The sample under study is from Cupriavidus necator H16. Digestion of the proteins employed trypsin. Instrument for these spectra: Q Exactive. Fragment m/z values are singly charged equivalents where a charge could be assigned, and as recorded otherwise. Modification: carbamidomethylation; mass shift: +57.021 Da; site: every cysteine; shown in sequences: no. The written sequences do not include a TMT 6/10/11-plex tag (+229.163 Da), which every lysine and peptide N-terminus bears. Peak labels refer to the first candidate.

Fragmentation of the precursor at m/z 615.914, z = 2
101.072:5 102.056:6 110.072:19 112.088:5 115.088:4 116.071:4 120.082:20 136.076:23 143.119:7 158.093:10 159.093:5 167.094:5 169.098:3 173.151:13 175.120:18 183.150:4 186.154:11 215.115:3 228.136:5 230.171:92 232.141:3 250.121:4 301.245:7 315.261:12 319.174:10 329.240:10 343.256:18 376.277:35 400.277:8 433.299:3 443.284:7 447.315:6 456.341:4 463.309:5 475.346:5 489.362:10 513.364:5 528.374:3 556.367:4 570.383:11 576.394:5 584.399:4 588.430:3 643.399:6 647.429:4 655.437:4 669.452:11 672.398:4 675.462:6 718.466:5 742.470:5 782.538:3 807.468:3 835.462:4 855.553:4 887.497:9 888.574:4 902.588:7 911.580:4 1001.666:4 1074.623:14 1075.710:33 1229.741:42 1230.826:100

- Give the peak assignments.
  376.277 y(1) +K | 463.309 y(2) +S | 576.394 y(3) +L | 647.429 y(4) +A | 718.466 y(5) +A | 888.574 y(7) +GI | 343.256 b(1) +L | 400.277 b(2) +G | 513.364 b(3) +I | 584.399 b(4) +A | 655.437 b(5) +A | 855.553 b(7) +LS | 315.261 a(1) | 1230.826 precursor | 230.171 tag ion

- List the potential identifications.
  LGIAALSK
Estimated confidence: 0.99
Not ruled out: none

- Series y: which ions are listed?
  y1, y2, y3, y4, y5 and y7.